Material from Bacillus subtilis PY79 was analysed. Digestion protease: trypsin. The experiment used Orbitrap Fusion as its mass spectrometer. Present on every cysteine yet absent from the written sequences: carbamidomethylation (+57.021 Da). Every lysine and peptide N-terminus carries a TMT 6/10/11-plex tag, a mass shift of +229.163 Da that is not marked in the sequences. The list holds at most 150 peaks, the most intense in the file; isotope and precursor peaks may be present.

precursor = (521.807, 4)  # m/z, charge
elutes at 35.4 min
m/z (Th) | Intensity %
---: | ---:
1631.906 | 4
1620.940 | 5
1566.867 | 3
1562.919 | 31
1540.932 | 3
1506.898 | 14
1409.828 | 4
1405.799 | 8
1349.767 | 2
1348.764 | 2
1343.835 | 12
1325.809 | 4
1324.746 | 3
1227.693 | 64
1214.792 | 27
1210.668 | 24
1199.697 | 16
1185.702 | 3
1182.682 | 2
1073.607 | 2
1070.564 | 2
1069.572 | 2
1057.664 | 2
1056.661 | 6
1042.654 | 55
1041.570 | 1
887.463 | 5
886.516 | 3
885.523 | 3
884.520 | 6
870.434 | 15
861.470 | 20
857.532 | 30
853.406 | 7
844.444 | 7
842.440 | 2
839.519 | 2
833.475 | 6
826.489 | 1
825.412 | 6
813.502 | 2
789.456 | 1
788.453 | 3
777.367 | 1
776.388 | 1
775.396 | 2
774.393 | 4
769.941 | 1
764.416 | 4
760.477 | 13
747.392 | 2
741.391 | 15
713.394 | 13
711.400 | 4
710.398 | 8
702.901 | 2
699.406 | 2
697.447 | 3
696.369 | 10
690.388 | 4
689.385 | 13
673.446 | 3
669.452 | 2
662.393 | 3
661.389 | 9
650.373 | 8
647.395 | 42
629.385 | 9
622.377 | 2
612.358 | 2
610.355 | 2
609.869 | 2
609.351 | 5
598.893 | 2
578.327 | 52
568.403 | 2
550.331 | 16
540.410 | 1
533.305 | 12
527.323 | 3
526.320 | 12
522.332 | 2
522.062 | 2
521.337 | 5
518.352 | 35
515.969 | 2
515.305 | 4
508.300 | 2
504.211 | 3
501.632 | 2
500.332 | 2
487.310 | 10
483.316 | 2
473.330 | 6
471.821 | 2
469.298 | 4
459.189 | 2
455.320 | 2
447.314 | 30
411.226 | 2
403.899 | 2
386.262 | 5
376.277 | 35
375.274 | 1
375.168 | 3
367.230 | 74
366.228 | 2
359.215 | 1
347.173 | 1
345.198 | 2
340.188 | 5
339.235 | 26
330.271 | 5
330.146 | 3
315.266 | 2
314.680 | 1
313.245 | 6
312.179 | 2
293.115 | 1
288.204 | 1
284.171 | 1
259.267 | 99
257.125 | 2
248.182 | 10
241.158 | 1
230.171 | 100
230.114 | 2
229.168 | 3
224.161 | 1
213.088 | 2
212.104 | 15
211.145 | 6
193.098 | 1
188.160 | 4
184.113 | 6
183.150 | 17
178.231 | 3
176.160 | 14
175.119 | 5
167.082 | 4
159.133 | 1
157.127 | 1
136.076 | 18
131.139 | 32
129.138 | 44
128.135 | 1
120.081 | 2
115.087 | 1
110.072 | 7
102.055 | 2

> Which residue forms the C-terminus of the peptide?
K, that is, lysine.

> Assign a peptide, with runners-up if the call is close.
- HPNYEKPIEAAK - firm, 99%

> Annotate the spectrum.
- 376.277: y1
- 447.314: y2
- 224.161: y2(2+)
- 518.352: y3
- 647.395: y4
- 760.477: y5
- 857.532: y6
- 1214.792: y7
- 1343.835: y8
- 1506.898: y9
- 1620.940: y10
- 367.230: b1
- 578.327: b3
- 741.391: b4
- 870.434: b5
- 1227.693: b6
- 1324.746: b7
- 1566.867: b9
- 629.385: y4-18
- 839.519: y6-18
- 598.893: y7-18(2+)
- 853.406: b5-17
- 1210.668: b6-17
- 339.235: a1
- 550.331: a3
- 713.394: a4
- 842.440: a5
- 1199.697: a6
- 183.150: internal PI-28
- 211.145: internal PI
- 212.104: internal PN
- 293.115: internal YE
- 340.188: internal PIE
- 375.168: internal PNY
- 411.226: internal PIEA
- 455.320: internal KP
- 469.298: internal EK-18
- 487.310: internal EK
- 504.211: internal PNYE
- 568.403: internal KPI
- 650.373: internal YEK
- 697.447: internal EKPI
- 764.416: internal NYEK
- 861.470: internal PNYEK
- 102.055: imm E
- 110.072: imm H
- 136.076: imm Y
- 230.171: tag ion
- 128.135: tag reporter
- 129.138: tag reporter
- 131.139: tag reporter

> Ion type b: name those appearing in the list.
b1, b3, b4, b5, b6, b7 and b9.

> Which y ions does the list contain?
y1, y2, y3, y4, y5, y6, y7, y8, y9 and y10.